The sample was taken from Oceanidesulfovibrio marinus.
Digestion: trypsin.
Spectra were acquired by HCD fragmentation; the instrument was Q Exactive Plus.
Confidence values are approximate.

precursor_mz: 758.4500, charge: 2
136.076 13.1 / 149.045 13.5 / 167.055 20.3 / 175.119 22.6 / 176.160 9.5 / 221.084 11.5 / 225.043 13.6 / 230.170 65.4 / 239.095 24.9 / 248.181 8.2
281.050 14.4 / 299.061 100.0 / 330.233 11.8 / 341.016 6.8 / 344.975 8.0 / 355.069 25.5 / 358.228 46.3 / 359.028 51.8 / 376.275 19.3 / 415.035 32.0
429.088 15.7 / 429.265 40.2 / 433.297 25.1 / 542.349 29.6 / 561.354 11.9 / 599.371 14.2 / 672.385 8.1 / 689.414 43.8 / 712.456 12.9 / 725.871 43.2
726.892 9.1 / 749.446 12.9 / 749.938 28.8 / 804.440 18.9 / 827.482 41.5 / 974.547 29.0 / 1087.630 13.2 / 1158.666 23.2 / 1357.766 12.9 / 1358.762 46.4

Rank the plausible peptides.
1. (tmt)-QALGIDQQGK(tmt) (very high)

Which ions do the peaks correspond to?
- cleaved tag, 230.170
- a1, 330.233
- b1, 358.228
- y1, 376.275
- b2, 429.265
- y2, 433.297
- b3, 542.349
- y3, 561.354
- b4, 599.371
- y4-NH3, 672.385
- y4, 689.414
- b5, 712.456
- precursor-H2O++, 749.446
- precursor-NH3++, 749.938
- y5, 804.440
- b6, 827.482
- y7, 974.547
- y8, 1087.630
- y9, 1158.666

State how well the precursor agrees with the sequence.
The mass error is +2.1 ppm, as the calculated m/z is 758.4484.